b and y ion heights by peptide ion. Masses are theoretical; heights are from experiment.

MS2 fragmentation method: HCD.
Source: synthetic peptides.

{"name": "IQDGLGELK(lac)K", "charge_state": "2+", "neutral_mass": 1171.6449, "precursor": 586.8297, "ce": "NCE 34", "mz": [147.113, 242.150, 347.229, 357.177, 460.313, 589.356, 646.377, 713.346, 759.461, 816.483, 931.509, 1059.568], "RelativeIntensity": [0.238, 0.291, 0.440, 0.115, 0.267, 0.077, 0.505, 0.022, 0.072, 0.425, 1.000, 0.117], "ann": ["y1+", "b2+", "y2+", "b3+", "y3+", "y4+", "y5+", "b7+", "y6+", "y7+", "y8+", "y9+"]}

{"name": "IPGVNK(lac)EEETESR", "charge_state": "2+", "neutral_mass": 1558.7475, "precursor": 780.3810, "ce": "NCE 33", "mz": [175.119, 211.144, 262.151, 268.166, 367.234, 391.194, 492.241, 597.268, 621.284, 723.839, 750.326, 879.369, 1079.485, 1193.528, 1292.596, 1349.618, 1446.671], "RelativeIntensity": [0.157, 0.036, 0.131, 0.071, 0.031, 0.032, 0.102, 0.018, 0.070, 1.000, 0.098, 0.243, 0.148, 0.335, 0.051, 0.276, 0.090], "ann": ["y1+", "b2+", "y2+", "b3+", "b4+", "y3+", "y4+", "y9++", "y5+", "y12++", "y6+", "y7+", "y8+", "y9+", "y10+", "y11+", "y12+"]}

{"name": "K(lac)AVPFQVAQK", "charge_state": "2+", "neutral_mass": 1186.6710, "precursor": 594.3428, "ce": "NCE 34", "mz": [147.113, 272.160, 275.171, 346.208, 445.277, 720.404, 913.514], "RelativeIntensity": [1.000, 0.264, 0.212, 0.164, 0.416, 0.490, 0.527], "ann": ["y1+", "b2+", "y2+", "y3+", "y4+", "y6+", "b8+"]}

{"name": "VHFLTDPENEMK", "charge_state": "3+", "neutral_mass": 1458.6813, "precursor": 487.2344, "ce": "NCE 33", "mz": [147.113, 237.135, 261.123, 278.153, 374.171, 384.203, 407.196, 497.287, 521.239, 527.254, 598.335, 650.281, 713.362, 747.334], "RelativeIntensity": [1.000, 0.817, 0.036, 0.343, 0.577, 0.928, 0.058, 0.205, 0.416, 0.027, 0.066, 0.335, 0.269, 0.587], "ann": ["y1+", "b2+", "y4++", "y2+", "y6++", "b3+", "y3+", "b4+", "y4+", "b9++", "b5+", "y5+", "b6+", "y6+"]}

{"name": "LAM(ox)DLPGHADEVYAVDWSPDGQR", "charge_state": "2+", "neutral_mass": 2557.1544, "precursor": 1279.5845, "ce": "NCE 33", "mz": [175.119, 185.128, 332.164, 360.199, 447.191, 475.226, 572.279, 659.311, 845.390, 922.445, 960.417, 999.951, 1059.485, 1130.522, 1293.586, 1392.654, 1521.697, 1636.724, 1707.761], "RelativeIntensity": [0.465, 0.144, 0.067, 1.000, 0.236, 0.211, 0.302, 0.218, 0.790, 0.064, 0.224, 0.134, 0.101, 0.241, 0.265, 0.078, 0.109, 0.107, 0.175], "ann": ["y1+", "b2+", "b3+", "y3+", "b4+", "y4+", "y5+", "y6+", "y7+", "b9+", "y8+", "y18++", "y9+", "y10+", "y11+", "y12+", "y13+", "y14+", "y15+"]}

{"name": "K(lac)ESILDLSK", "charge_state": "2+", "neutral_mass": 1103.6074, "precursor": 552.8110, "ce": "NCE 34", "mz": [147.113, 234.145, 330.166, 347.229, 417.198, 462.256, 530.282, 575.340, 688.424, 758.393, 775.456, 904.499], "RelativeIntensity": [1.000, 0.427, 0.672, 0.302, 0.328, 0.260, 0.087, 0.217, 0.084, 0.084, 0.865, 0.309], "ann": ["y1+", "y2+", "b2+", "y3+", "b3+", "y4+", "b4+", "y5+", "y6+", "b6+", "y7+", "y8+"]}

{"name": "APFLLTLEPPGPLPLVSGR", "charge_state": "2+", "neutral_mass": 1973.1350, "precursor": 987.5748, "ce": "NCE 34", "mz": [169.097, 175.119, 232.140, 316.166, 418.241, 429.250, 542.334, 545.324, 628.378, 643.381, 756.465, 838.515, 885.508, 895.536, 992.589, 1089.641, 1218.684, 1545.900], "RelativeIntensity": [0.053, 0.087, 0.018, 0.107, 0.013, 0.088, 0.022, 0.049, 0.048, 0.026, 0.019, 0.026, 0.017, 0.038, 0.103, 1.000, 0.122, 0.067], "ann": ["b2+", "y1+", "y2+", "b3+", "y4+", "b4+", "b5+", "y11++", "y6+", "b6+", "b7+", "y8+", "b8+", "y9+", "y10+", "y11+", "y12+", "y15+"]}

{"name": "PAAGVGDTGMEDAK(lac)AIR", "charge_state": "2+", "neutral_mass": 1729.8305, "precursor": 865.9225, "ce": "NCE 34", "mz": [169.097, 175.119, 240.134, 288.203, 297.156, 359.240, 396.224, 559.356, 630.393], "RelativeIntensity": [0.134, 1.000, 0.096, 0.190, 0.159, 0.112, 0.084, 0.053, 0.297], "ann": ["b2+", "y1+", "b3+", "y2+", "b4+", "y3+", "b5+", "y4+", "y5+"]}